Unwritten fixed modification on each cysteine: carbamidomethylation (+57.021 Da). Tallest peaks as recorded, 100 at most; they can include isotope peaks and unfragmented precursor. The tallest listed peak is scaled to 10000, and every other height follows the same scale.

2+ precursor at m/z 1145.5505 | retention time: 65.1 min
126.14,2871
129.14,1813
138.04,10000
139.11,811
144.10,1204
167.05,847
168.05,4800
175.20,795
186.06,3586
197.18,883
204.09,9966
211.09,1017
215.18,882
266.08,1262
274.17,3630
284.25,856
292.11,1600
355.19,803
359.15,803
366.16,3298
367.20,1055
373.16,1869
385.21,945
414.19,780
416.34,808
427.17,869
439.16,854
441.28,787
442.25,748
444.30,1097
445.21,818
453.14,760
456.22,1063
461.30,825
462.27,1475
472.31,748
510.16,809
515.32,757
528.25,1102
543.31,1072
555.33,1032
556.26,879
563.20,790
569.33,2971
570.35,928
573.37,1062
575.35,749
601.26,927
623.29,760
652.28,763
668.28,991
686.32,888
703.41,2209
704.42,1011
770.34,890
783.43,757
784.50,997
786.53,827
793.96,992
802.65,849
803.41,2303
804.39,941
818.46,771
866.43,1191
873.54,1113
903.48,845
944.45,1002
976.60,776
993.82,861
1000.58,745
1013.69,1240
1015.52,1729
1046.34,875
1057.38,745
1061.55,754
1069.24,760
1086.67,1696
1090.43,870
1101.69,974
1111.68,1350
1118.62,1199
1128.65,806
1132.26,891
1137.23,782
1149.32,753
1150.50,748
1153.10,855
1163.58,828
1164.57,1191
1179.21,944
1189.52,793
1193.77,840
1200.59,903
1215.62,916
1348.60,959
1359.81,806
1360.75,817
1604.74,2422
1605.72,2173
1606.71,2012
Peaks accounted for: 1604.74 [y14] | 703.41 [y6] | 1605.72 [y14 iso1] | 373.16 [b4] | 462.27 [y3] | 1118.62 [y9] | 444.30 [a5 or y3-H2O] | 543.31 [y4-H2O] | 573.37 [b6] | 555.33 [b6-H2O] | 704.42 [y6 iso1] | 668.28 [b7-H2O] | 686.32 [b7] | 355.19 [b4-H2O] | 175.20 [y1] | 1189.52 [y10] | 818.46 [y7] | 783.43 [b8] | 472.31 [b5] | 1000.58 [b10]
Peptide call: LGSDVTLPCGTANWDAAVTWR
Confidence: good
Chemical formula: C100H152N28O32S | Precursor error: +0.7 ppm | Explained intensity: 18% | Species: Homo sapiens | Measured neutral mass: 2289.086 Da | Residues the ladder does not order: L1-D4, C9-G10, N13-W14, A16-V18, T19-W20

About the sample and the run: Sample source (organism): Homo sapiens. The study asks whether pregnancy-related proteins in cerebrospinal fluid are associated with preeclampsia. CSF collected at spinal anesthesia from preeclamptic women, normotensive pregnant women and non-pregnant women was compared by label-free proteomics. Sample details: material: cerebrospinal fluid. Protease for the digest: trypsin. Mass spectrometer used: Orbitrap Fusion Lumos. MS2 resolution: low (0.5 m/z tolerance).